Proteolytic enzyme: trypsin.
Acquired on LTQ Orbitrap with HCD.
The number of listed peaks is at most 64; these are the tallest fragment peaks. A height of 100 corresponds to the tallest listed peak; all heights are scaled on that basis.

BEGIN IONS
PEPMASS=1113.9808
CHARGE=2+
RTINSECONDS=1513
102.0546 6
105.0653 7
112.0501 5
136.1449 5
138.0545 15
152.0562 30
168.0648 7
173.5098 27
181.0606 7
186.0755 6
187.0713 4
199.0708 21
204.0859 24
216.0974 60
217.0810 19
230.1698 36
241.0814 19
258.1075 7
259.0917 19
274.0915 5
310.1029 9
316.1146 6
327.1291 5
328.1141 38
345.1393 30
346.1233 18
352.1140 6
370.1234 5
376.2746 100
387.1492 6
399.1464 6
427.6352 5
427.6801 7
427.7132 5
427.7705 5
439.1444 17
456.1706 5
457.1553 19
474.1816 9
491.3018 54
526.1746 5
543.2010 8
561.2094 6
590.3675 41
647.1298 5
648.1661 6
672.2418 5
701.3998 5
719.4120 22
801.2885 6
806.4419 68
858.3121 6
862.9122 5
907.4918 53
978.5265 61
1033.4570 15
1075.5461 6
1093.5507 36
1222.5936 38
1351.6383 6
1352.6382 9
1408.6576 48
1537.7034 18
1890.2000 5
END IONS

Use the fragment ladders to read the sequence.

Converting the precursor at m/z 1113.9808 (2+) to neutral mass gives 2225.947 Da.

Starting from water plus a proton (19.018), the y series reads from the C-terminus:
y1 376.2746: +357.2568 = K(+229.16)
y2 491.3018: +115.0272 = D
y3 590.3675: +99.0657 = V
y4 719.4120: +129.0445 = E
y5 806.4419: +87.0299 = S
y6 907.4918: +101.0499 = T
y7 978.5265: +71.0347 = A
y8 1093.5507: +115.0242 = D
y9 1222.5936: +129.0429 = E
y10 1351.6383: +129.0447 = E
y11 1408.6576: +57.0193 = G
y12 1537.7034: +129.0458 = E
Delta (MH+ - last y): 689.25 = a stretch that the mass alone does not identify

From a start of one proton (1.007), the b ions read from the N-terminal end:
b2 216.0974: +215.0901 = a gap, perhaps N + T, or Q + S
b3 345.1393: +129.0419 = E
b4 474.1816: +129.0423 = E
b5 561.2094: +87.0278 = S

Given the precursor mass, the b ion at 561.2094 and the y ion at 1537.7034 break bonds that are 129.05 apart: E

These steps get as far as (215.0901 Da)EESEEGEEDATSEVDK(+229.16), leaving the gaps open.

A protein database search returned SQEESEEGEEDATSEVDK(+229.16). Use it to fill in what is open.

- SQ: calculated 215.091, observed 215.0901
Peptide mass: 2225.950 Da (calculated).

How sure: 99%
Peak assignments: 376.2746 -> y1; 491.3018 -> y2; 590.3675 -> y3; 719.4120 -> y4; 806.4419 -> y5; 907.4918 -> y6; 978.5265 -> y7; 1093.5507 -> y8; 1222.5936 -> y9; 1351.6383 -> y10; 1408.6576 -> y11; 1537.7034 -> y12; 216.0974 -> b2; 345.1393 -> b3; 474.1816 -> b4; 561.2094 -> b5; 701.3998 -> y4-H2O; 1075.5461 -> y8-H2O; 199.0708 -> b2-NH3; 327.1291 -> b3-H2O; 328.1141 -> b3-NH3; 456.1706 -> b4-H2O; 457.1553 -> b4-NH3; 543.2010 -> b5-H2O; 672.2418 -> b6-H2O; 801.2885 -> b7-H2O; 858.3121 -> b8-H2O; 187.0713 -> int(EG); 217.0810 -> int(ES); 241.0814 -> int(EE-H2O); 258.1075 -> int(QE); 259.0917 -> int(EE); 316.1146 -> int(EEG); 346.1233 -> int(EES); 387.1492 -> int(QEE); 102.0546 -> E immonium; 230.1698 -> cleaved tag; 1352.6382 -> y10 isotope